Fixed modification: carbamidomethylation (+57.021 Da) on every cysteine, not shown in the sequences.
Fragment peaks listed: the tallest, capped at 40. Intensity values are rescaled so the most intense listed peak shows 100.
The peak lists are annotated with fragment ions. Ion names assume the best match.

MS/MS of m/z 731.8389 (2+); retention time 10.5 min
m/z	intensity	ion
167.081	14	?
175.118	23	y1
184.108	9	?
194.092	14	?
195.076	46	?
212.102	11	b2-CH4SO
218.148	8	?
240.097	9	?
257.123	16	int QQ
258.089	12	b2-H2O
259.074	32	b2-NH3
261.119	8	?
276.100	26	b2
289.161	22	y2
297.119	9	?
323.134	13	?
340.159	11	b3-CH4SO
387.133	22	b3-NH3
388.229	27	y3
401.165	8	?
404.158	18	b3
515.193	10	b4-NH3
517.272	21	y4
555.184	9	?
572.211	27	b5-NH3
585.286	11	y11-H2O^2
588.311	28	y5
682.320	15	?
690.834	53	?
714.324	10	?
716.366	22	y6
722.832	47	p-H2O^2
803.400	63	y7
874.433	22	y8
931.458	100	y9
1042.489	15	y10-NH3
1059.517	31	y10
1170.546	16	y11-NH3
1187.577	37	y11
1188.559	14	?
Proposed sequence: QM[Oxidation]QQGASQAEVNR
How sure: very high
Explained intensity: 74% | Bond coverage: 11 of 12 | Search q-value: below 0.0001 | Observed mass: 1461.663 Da

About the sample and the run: Digestion enzyme: trypsin. Instrument = Q Exactive; fragmentation = HCD.